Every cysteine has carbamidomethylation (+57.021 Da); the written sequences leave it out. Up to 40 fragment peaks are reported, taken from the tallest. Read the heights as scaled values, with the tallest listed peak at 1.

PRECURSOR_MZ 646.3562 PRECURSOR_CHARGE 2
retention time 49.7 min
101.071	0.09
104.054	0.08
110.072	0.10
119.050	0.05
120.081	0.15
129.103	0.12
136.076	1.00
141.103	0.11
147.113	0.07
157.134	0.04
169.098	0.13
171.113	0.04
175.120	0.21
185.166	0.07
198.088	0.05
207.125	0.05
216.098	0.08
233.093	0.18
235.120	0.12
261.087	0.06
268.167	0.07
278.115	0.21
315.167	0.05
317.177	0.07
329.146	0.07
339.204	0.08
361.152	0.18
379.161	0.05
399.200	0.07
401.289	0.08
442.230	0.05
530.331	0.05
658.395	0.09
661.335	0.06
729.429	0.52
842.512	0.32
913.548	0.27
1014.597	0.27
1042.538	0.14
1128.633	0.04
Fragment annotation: y1 175.120, y3 401.289, y4 530.331, y5 658.395, y6 729.429, y7 842.512, y8 913.548, y9 1014.597, y10 1128.633, b2 278.115, b3 379.161, b2-NH3 261.087, b3-H2O 361.152, int(NT-H2O) 198.088, int(NT) 216.098, int(AQE) 329.146, int(IAQE) 442.230, immonium Q 101.071, immonium Y 136.076
First choice: YNTAIAQELIR
Confidence: 99%
Modifications: none
Elemental formula: C57H94N16O18
Monoisotopic mass: 1290.6932 Da
Error: +3.6 ppm
Matched intensity: 67%
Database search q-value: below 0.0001

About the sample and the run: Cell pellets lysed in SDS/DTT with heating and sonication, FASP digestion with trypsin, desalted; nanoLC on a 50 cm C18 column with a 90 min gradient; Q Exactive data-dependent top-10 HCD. The sample: material: cell pellet. The peptides result from digestion with trypsin. Data acquired on Q Exactive.